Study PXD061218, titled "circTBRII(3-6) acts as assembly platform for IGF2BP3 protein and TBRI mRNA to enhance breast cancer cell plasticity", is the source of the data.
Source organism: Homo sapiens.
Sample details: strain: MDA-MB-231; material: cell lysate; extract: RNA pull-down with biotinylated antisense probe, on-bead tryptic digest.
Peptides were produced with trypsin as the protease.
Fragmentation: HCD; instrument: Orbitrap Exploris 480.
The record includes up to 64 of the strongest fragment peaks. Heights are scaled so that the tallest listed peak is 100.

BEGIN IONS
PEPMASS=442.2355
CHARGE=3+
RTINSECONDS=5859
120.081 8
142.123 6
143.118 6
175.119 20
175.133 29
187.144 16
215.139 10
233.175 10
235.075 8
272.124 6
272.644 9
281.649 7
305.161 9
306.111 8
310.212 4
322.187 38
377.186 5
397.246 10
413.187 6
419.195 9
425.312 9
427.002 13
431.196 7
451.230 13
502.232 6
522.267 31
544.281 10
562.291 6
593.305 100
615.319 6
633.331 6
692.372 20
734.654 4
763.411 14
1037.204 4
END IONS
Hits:
1. LTLSM[Oxidation]AVAAEFR: 99%
PTMs: oxidation on M5 | Elemental formula: C58H97N15O18S | Calculated monoisotopic mass: 1323.6857 Da | Error: -0.8 ppm | Explained intensity: 74% | Bonds covered: 8 of 11 | Species: Homo sapiens
Fragment matches: 120.081 is imm(F), 175.119 is y1, 187.144 is a2, 215.139 is b2, 235.075 is int. SM[Oxidation], 272.124 is int. AAE, 305.161 is y2-NH3, 306.111 is int. SM[Oxidation]A, 310.212 is b3-H2O, 322.187 is y2, 397.246 is b4-H2O, 419.195 is int. LSM[Oxidation]A, 451.230 is y3, 522.267 is y4, 544.281 is b5-H2O, 562.291 is b5, 593.305 is y5, 615.319 is b6-H2O, 633.331 is b6, 692.372 is y6, 763.411 is y7